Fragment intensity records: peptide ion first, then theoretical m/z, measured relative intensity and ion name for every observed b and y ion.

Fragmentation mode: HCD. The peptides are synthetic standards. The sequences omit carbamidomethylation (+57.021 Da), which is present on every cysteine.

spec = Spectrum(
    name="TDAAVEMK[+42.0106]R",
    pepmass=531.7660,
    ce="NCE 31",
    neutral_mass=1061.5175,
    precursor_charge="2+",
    mz_values=[175.119, 217.082, 288.119, 345.224, 352.692, 359.156, 458.225, 476.265, 605.308, 704.376, 775.413, 846.450, 961.477],
    intensity_values=[12, 70, 63, 6, 6, 28, 4, 31, 97, 100, 65, 67, 10],
    ion=["y1+", "b2+", "b3+", "y2+", "y5++", "b4+", "b5+", "y3+", "y4+", "y5+", "y6+", "y7+", "y8+"]
)

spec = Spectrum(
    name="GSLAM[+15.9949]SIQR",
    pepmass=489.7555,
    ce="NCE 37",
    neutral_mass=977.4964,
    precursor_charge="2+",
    mz_values=[145.061, 175.119, 258.145, 303.178, 325.668, 329.182, 361.187, 416.262, 503.294, 650.329, 721.366, 834.450],
    intensity_values=[10, 38, 26, 23, 3, 21, 5, 18, 100, 62, 77, 8],
    ion=["b2+", "y1+", "b3+", "y2+", "y5++", "b4+", "y6++", "y3+", "y4+", "y5+", "y6+", "y7+"]
)

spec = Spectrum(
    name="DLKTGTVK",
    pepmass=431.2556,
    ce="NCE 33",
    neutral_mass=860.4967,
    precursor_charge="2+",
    mz_values=[147.113, 229.118, 246.181, 258.145, 317.200, 347.229, 357.213, 373.742, 404.250, 458.261, 505.298, 515.282, 633.393, 746.477],
    intensity_values=[100, 8, 15, 4, 15, 10, 6, 22, 16, 7, 84, 5, 71, 3],
    ion=["y1+", "b2+", "y2+", "b5++", "y6++", "y3+", "b3+", "y7++", "y4+", "b4+", "y5+", "b5+", "y6+", "y7+"]
)

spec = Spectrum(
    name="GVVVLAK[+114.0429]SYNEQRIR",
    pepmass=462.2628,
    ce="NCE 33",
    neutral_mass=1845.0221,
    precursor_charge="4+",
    mz_values=[157.097, 175.119, 256.166, 286.685, 288.203, 351.206, 355.234, 408.228, 436.565, 460.244, 489.759, 497.939, 530.962, 533.275, 572.363, 654.344, 689.863, 746.405, 795.939, 815.448, 1065.544],
    intensity_values=[14, 10, 7, 4, 2, 1, 2, 4, 2, 6, 8, 7, 2, 42, 4, 31, 85, 100, 14, 1, 1],
    ion=["b2+", "y1+", "b3+", "y4++", "y2+", "y5++", "b4+", "y6++", "y9+++", "y10+++", "y7++", "y11+++", "y12+++", "y8++", "y4+", "y9++", "y10++", "y11++", "y12++", "y6+", "y8+"]
)

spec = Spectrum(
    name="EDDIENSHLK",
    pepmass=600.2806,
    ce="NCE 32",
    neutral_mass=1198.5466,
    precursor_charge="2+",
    mz_values=[147.113, 245.077, 260.197, 360.104, 364.190, 397.256, 420.732, 473.188, 478.246, 484.288, 535.759, 598.331, 727.373, 840.457, 940.364, 955.484, 1053.448, 1070.511],
    intensity_values=[15, 8, 13, 27, 2, 11, 8, 2, 7, 18, 6, 42, 100, 20, 2, 25, 3, 7],
    ion=["y1+", "b2+", "y2+", "b3+", "y6++", "y3+", "y7++", "b4+", "y8++", "y4+", "y9++", "y5+", "y6+", "y7+", "b8+", "y8+", "b9+", "y9+"]
)

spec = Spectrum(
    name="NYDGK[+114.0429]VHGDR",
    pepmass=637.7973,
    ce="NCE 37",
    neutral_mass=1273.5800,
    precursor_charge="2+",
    mz_values=[175.119, 278.114, 347.167, 393.140, 413.220, 441.731, 484.226, 499.244, 580.776, 583.295, 825.433, 882.454, 997.481],
    intensity_values=[51, 22, 58, 7, 10, 29, 95, 21, 21, 83, 19, 77, 100],
    ion=["y1+", "b2+", "y3+", "b3+", "y6++", "y7++", "y4+", "y8++", "y9++", "y5+", "y6+", "y7+", "y8+"]
)

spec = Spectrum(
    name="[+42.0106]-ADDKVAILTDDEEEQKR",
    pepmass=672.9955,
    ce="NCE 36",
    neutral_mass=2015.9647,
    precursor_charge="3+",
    mz_values=[175.119, 216.140, 229.082, 303.214, 344.109, 345.182, 409.704, 431.272, 467.217, 472.204, 485.266, 524.731, 560.315, 571.272, 575.255, 631.797, 642.309, 688.339, 689.358, 723.857, 755.393, 773.391, 818.400, 868.477, 933.427, 1048.454, 1149.502, 1199.579, 1262.586, 1375.670, 1446.707],
    intensity_values=[71, 3, 14, 21, 8, 4, 10, 43, 17, 12, 3, 12, 60, 53, 25, 20, 100, 5, 71, 5, 51, 4, 56, 6, 68, 77, 83, 3, 28, 4, 2],
    ion=["y1+", "y3++", "b2+", "y2+", "b3+", "y5++", "y6++", "y3+", "y7++", "b4+", "b9++", "y8++", "y4+", "b5+", "y9++", "y10++", "b6+", "y11++", "y5+", "y12++", "b7+", "y13++", "y6+", "b8+", "y7+", "y8+", "y9+", "b11+", "y10+", "y11+", "y12+"]
)

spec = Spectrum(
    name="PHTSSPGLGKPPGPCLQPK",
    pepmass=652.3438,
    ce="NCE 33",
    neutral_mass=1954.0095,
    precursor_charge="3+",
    mz_values=[147.113, 235.119, 244.166, 336.167, 448.737, 481.756, 497.263, 510.231, 530.283, 664.305, 723.400, 742.392, 777.389, 799.413, 810.432, 834.410, 856.433, 860.956, 896.466, 929.486, 962.505, 993.519, 1178.635],
    intensity_values=[6, 68, 35, 5, 22, 4, 100, 8, 3, 7, 14, 5, 11, 16, 3, 13, 4, 12, 36, 1, 12, 81, 5],
    ion=["y1+", "b2+", "y2+", "b3+", "y8++", "b10++", "y9++", "b5+", "b11++", "b7+", "y14++", "y6+", "b8+", "y7+", "y16++", "b9+", "b17++", "y17++", "y8+", "y18++", "b10+", "y9+", "y11+"]
)

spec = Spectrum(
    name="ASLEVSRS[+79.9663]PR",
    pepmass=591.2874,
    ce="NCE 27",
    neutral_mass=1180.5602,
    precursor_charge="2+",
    mz_values=[175.119, 272.172, 391.189, 401.203, 455.705, 500.271, 512.253, 555.769, 682.303, 743.405, 781.372, 910.403],
    intensity_values=[6, 100, 6, 4, 3, 2, 8, 3, 8, 4, 6, 30],
    ion=["y1+", "y2+", "y6++", "b4+", "b8++", "b5+", "y8++", "y9++", "y5+", "b7+", "y6+", "b8+"]
)